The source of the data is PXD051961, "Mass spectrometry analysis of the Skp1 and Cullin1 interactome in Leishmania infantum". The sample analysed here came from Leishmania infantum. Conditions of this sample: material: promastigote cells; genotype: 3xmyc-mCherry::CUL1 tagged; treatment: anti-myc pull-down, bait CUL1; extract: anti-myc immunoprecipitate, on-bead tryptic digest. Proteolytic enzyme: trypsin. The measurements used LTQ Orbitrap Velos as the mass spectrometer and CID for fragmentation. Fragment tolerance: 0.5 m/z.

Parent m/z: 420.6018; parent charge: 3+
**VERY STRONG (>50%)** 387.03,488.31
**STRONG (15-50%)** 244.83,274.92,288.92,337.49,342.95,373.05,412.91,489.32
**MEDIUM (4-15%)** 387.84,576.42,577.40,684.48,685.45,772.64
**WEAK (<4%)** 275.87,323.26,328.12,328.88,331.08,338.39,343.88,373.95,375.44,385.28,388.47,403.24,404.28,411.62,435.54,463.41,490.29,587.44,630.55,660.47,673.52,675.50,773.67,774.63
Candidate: VLHLIPVPFPK (0.98)
Mods: none | Theoretical neutral mass: 1258.7802 Da | Error: +2.7 ppm | Intensity explained: 74% | Bonds covered: 3 of 10 | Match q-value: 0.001 | From protein: Glutaminyl_cyclase_-_putative (LINF_050014700, A0A6L0WHU8) | Taxon: Leishmania infantum | Order not fixed by the main ion series: V1-I5, P8-K11
Explained peaks:
b7^2 387.03
y4 488.31
y6^2 342.95
b6^2 337.49
y4^2 244.83
y4 M+1 489.32
b5^2 288.92
b5 576.42
y6 684.48
b5 M+1 577.40
b7 772.64
y6 M+1 685.45
b6 673.52
y5 587.44